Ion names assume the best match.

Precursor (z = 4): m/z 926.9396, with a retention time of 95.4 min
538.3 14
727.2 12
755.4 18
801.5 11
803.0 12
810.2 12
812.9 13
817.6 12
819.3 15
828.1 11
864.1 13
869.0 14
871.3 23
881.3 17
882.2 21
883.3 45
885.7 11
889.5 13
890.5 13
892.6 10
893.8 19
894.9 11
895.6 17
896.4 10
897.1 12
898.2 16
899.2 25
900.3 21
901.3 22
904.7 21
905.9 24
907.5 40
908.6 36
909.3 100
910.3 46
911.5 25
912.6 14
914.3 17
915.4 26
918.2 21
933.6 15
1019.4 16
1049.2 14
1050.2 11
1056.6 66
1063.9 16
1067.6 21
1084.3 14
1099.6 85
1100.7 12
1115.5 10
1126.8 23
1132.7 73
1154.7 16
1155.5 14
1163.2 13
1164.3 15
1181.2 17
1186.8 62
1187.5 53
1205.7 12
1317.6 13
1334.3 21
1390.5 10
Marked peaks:
- 538.3: y4+
- 907.5: y7+ +QQL
- 892.6: b7+
- 899.2: b15++
- 1063.9: b18++ +AEE
- 1163.2: b20++ +AQ
- 1056.6: b27+++
- 1132.7: b29+++ +EV
- 1186.8: b30+++ +Y
Ranked matches:
1. TSEFLWQEGHTLHETAEEAQEETIQQLEVYK with an M+1 precursor [0.40]
2. TSEFLWQ[Deamidated]EGHTLHETAEEAQEETIQQLEVYK [0.10]
Neutral mass: 3703.729 Da (M+1 peak)

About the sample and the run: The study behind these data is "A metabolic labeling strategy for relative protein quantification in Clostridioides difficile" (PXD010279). The sample comes from Clostridioides difficile 630. Sample details: strain: 630Δerm; material: cells; extract: cytosolic protein fraction; medium: brain heart infusion (BHI) complex medium; time: late exponential phase; internal standard: 15N-labelled cells grown on 15N-CDCM. Enzymatic digestion was performed using trypsin. The peptide ions were fragmented by CID; the mass spectrometer was LTQ Orbitrap Velos. Fragments were measured at unit resolution, so match them within 0.5 m/z.